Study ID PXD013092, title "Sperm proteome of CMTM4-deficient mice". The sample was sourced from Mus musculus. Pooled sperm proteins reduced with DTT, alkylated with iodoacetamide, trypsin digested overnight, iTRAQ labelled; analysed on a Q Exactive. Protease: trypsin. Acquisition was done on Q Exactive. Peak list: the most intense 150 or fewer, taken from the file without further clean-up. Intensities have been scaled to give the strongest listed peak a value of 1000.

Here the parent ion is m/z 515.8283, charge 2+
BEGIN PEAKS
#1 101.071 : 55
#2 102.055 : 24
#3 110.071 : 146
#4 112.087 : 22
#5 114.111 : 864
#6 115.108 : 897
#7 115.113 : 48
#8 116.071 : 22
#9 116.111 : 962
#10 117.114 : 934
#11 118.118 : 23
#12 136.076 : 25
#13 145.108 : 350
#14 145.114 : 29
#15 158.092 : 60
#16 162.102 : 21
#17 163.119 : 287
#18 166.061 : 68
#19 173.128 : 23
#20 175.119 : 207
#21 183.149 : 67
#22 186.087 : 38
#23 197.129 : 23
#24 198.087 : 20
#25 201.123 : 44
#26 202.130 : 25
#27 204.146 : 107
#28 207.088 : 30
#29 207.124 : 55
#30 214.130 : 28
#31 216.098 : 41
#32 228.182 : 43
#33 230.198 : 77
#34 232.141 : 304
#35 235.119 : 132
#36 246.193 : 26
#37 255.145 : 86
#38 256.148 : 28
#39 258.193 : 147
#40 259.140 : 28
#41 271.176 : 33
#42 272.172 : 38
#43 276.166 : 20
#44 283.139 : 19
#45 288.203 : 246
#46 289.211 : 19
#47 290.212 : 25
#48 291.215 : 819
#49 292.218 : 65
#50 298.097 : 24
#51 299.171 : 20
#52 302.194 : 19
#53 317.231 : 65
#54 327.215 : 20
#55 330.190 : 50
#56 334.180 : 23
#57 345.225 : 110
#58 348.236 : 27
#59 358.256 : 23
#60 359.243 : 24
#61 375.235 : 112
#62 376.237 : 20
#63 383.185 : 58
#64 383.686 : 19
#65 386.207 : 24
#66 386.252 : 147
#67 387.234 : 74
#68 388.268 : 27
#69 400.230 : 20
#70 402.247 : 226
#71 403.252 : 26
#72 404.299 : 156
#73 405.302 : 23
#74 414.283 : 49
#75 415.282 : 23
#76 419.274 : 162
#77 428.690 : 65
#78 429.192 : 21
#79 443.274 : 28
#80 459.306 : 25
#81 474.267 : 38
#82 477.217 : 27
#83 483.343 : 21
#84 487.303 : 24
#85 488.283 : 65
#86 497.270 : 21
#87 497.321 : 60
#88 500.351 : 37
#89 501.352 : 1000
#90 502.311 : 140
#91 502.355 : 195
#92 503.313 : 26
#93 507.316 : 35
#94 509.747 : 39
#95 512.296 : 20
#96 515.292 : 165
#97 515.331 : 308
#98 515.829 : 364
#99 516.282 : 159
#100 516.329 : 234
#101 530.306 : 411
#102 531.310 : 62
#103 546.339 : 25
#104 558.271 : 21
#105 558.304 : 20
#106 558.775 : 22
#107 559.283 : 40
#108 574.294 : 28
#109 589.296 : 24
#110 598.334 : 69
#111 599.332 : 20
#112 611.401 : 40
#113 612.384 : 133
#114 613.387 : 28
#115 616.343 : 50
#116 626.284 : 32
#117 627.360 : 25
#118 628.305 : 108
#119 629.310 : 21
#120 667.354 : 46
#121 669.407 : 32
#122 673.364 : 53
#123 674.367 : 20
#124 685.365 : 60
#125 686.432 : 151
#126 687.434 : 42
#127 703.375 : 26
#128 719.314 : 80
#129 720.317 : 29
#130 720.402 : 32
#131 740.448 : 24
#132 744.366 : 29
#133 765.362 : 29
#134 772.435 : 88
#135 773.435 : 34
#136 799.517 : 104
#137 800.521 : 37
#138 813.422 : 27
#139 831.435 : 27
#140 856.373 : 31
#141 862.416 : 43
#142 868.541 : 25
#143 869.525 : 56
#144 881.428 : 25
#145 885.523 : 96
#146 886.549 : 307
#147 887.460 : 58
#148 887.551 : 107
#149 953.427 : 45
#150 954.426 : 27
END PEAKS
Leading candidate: [iTRAQ4plex]-SLGQPIK[iTRAQ4plex], confident
Molecular formula: C41[13C]6H83N11[15N]2O12; Monoisotopic mass: 1029.6426 Da; Bonds covered: 6 of 6; Protein: Heat shock 70 kDa protein 4 (Hspa4, Q61316); Protein positions: 681-687; Species: Mus musculus; Measured neutral mass: 1029.642 Da; Order not fixed by the main ion series: none
What each peak is: y3 501.35 | reporter 116.11 | reporter 117.11 | reporter 115.11 | reporter 114.11 | y1 291.22 | b4 530.31 | parent++ 515.83 | whole tag 145.11 | b1 232.14 | parent++ iso1 516.33 | b3 402.25 | y3 iso1 502.36 | y2 404.30 | y5 686.43 | a4 502.31 | y4-NH3 612.38 | b2 345.23 | a1 204.15 | y6 799.52 | y1 iso1 292.22 | a2 317.23 | b4 iso1 531.31 | int. GQ-CO 158.09 | imm Q 101.07 | reporter 115.11 | y5 iso1 687.43 | y4-H2O 611.40 | int. GQ 186.09 | y6 iso1 800.52 | parent-NH3++ 507.32 | y5-NH3 669.41 | y4-NH3 iso1 613.39 | b3 iso1 403.25 | a4 iso1 503.31 | b5 627.36 | b6 740.45 | y2 iso1 405.30 | reporter iso1 118.12 | y3-H2O 483.34 | b4-H2O 512.30 | b2-H2O 327.22 | int. LGQ 299.17 | int. GQP 283.14